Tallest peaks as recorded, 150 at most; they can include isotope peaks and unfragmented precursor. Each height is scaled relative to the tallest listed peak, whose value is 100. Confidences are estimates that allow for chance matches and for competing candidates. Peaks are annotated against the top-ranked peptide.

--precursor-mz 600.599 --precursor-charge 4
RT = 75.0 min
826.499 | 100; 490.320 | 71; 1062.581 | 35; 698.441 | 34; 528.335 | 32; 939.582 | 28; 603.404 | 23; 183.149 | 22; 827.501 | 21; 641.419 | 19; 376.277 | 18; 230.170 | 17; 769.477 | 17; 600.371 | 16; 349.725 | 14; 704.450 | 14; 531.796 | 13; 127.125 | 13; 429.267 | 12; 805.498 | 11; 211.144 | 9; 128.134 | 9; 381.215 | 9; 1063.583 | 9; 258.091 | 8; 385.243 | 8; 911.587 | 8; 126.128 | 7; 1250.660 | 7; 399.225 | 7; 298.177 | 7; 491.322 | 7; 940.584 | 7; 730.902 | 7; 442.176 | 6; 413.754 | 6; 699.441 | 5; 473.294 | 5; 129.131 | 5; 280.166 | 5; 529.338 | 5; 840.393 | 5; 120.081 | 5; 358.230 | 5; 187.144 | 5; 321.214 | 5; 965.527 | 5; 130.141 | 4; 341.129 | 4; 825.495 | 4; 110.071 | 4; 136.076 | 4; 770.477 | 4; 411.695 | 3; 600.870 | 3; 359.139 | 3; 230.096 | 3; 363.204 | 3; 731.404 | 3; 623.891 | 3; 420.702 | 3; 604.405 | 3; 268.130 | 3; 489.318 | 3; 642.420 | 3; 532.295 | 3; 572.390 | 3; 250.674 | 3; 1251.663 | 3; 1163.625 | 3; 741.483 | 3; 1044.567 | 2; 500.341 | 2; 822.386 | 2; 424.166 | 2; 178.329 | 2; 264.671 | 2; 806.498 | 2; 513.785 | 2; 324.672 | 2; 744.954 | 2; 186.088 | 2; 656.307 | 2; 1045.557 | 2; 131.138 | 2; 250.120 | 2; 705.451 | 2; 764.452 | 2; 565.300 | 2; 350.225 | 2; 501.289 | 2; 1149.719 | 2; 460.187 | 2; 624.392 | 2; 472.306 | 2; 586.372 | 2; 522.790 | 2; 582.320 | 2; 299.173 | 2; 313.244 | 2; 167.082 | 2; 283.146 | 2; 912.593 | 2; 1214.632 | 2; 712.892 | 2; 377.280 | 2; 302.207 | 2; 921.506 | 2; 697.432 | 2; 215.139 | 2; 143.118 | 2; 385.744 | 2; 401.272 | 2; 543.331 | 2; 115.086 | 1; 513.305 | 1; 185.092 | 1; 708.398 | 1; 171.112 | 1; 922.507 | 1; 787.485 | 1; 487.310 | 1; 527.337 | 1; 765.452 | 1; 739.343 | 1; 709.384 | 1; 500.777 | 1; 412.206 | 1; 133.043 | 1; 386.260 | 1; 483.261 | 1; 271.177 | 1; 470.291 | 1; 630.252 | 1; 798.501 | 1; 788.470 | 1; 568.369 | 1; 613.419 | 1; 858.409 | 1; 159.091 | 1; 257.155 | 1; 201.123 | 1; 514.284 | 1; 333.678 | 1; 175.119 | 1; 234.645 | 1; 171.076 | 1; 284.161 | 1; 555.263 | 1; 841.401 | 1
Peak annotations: b7 = 826.50 | y2 = 490.32 | y7 = 1062.58 | b5 = 698.44 | b3 = 528.34 | b8 = 939.58 | y3 = 603.40 | LP-CO internal = 183.15 | b7 isotope = 827.50 | b4 = 641.42 | y1 = 376.28 | intact tag = 230.17 | b6 = 769.48 | y4 = 704.45 | y7++ = 531.80 | tag reporter = 127.13 | b2 = 429.27 | y5 = 805.50 | LP internal = 211.14 | tag reporter = 128.13 | y7 isotope = 1063.58 | PC[+57.0215] internal = 258.09 | a8 = 911.59 | tag reporter = 126.13 | y9 = 1250.66 | PIST internal = 399.23 | PIS internal = 298.18 | y2 isotope = 491.32 | b8 isotope = 940.58 | y11++ = 730.90 | b5 isotope = 699.44 | y2-NH3 = 473.29 | tag reporter = 129.13 | PIS-H2O internal = 280.17 | b3 isotope = 529.34 | b1 = 358.23 | TI-CO internal = 187.14 | y6 = 965.53 | tag reporter = 130.14 | TPC[+57.0215]-H2O internal = 341.13 | b6 isotope = 770.48 | TPC[+57.0215] internal = 359.14 | PC[+57.0215]-CO internal = 230.10 | y11++ isotope = 731.40 | y3 isotope = 604.41 | b4 isotope = 642.42 | y7++ isotope = 532.30 | y9 isotope = 1251.66 | y8 = 1163.63 | a6 = 741.48 | y7-H2O = 1044.57 | a3 = 500.34 | y5 isotope = 806.50 | GAG internal = 186.09 | PISTPC[+57.0215] internal = 656.31 | y7-NH3 = 1045.56 | tag reporter = 131.14 | y4 isotope = 705.45 | b10 = 1149.72 | TPC[+57.0215]T internal = 460.19 | y2-H2O = 472.31 | y3-NH3 = 586.37 | y7-H2O++ = 522.79 | y8++ = 582.32 | LGAG internal = 299.17 | a8 isotope = 912.59 | y1 isotope = 377.28 | y3++ = 302.21 | TI internal = 215.14 | AV-CO internal = 143.12 | a2 = 401.27 | AV internal = 171.11 | y5-H2O = 787.49 | imm(C(cam)) = 133.04 | a7 = 798.50 | y5-NH3 = 788.47 | IS internal = 201.12
Proposed sequence: [+229.1629]-QAVLGAGLPISTPC[+57.0215]TTINK[+229.1629] [high]
Modifications: a TMT 6/10/11-plex tag on the N-terminus, carbamidomethylation on C14 and a TMT 6/10/11-plex tag on K19
Elemental formula: C100[13C]8H185N25[15N]2O31S
Calculated mass: 2398.3660 Da
Matched intensity: 79%
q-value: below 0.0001
Taxon: Homo sapiens

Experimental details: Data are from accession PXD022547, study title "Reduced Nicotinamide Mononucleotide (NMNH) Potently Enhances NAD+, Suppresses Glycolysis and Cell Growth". The analysed material came from Homo sapiens. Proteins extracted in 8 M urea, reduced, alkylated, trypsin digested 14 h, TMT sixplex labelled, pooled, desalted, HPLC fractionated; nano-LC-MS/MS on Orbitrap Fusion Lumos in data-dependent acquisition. Experimental condition: material: cultured cells. The digesting enzyme was trypsin. Fragment spectra were generated by HCD and measured on Orbitrap Fusion Lumos.